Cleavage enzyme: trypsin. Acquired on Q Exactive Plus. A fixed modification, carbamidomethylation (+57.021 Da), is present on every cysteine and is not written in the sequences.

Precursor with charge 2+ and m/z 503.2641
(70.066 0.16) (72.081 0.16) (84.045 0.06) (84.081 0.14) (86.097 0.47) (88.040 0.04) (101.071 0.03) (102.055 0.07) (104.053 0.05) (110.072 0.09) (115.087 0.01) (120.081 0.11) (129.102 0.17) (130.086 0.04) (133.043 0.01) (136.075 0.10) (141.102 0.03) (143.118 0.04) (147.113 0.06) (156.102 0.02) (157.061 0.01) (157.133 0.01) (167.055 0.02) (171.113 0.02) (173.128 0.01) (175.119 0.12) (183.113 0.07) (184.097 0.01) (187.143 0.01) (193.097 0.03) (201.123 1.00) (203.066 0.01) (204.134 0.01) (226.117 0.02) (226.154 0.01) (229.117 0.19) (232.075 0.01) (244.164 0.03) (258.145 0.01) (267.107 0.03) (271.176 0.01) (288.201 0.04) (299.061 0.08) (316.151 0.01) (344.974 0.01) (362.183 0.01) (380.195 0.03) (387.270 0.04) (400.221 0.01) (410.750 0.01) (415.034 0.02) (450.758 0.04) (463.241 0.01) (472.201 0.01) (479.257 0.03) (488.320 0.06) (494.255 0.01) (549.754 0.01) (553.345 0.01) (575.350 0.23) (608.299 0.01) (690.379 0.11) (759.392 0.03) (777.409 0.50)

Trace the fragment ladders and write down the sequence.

The precursor appears at m/z 503.2641 with charge 2+; its neutral mass is 1004.514 Da.

y ladder, read from the C-terminal end, beginning with water plus a proton (19.018):
y1 175.119: +156.101 = R
y2 288.201: +113.082 = L/I
y3 387.270: +99.069 = V
y4 488.320: +101.050 = T
y5 575.350: +87.030 = S
y6 690.379: +115.029 = D
y7 777.409: +87.030 = S
From: last y ion; to: whole peptide (MH+); difference: 228.11 = tentatively D + L/I, or E + V, or M + P, order unknown

b ladder from the N-terminus, baseline proton = 1.007:
b2 229.117: +228.110 = tentatively D + L/I, or E + V, or M + P, order unknown
b3 316.151: +87.034 = S

Together the steps give [gap 228.110]SDSTVLR, with each open stretch written as its mass. Leu and Ile weigh the same, so both are written L.

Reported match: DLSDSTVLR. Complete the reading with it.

DL accounts for the 228.110 gap (calc. 228.111).
Its calculated mass is 1004.514 Da, and the precursor gives 1004.514.

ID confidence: 0.99
What each peak is: 175.119 y1; 288.201 y2; 387.270 y3; 488.320 y4; 575.350 y5; 690.379 y6; 777.409 y7; 229.117 b2; 316.151 b3; 271.176 y2-17; 759.392 y7-18; 88.040 a1; 201.123 a2; 494.255 parent-18^2; 203.066 SD internal; 72.081 imm(V); 86.097 imm(L/I)